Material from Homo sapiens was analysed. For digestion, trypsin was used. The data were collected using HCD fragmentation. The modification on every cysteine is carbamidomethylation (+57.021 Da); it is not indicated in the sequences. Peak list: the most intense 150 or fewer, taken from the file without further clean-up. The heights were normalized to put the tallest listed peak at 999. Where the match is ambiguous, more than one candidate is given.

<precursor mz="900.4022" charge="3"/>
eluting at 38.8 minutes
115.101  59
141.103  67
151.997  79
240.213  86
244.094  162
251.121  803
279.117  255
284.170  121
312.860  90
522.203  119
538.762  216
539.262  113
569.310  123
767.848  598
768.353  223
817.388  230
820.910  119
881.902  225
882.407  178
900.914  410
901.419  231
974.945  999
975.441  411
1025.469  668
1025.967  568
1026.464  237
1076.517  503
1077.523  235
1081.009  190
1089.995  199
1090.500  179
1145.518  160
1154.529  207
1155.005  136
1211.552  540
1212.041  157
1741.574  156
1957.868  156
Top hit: MFNEQTWEVSQQDPSHGEVGEHK (confidence 0.90)
Modifications: none; Formula: C115H167N33O41S; Precursor mass error: +4.8 ppm; Share of listed intensity explained: 70%; Bond coverage: 10 of 22; Taxon: Homo sapiens; Neutral mass: 2698.185 Da; Stretches of unproven order: M1-F2, N3-E4, S10-D13, P14-E18, V19-E21, H22-K23
Assignments: y2 284.170 | y5 569.310 | y10 1076.517 | y10++ 538.762 | y14++ 767.848 | y15++ 817.388 | y16++ 881.902 | y17++ 974.945 | y18++ 1025.469 | b2 279.117 | b4 522.203 | y20-NH3++ 1145.518 | a2 251.121 | NE internal 244.094 | y10++ 13C 539.262 | y14++ 13C 768.353 | y16++ 13C 882.407 | y17++ 13C 975.441 | y18++ 13C 1025.967 | y18++ 13C2 1026.464 | y10 13C 1077.523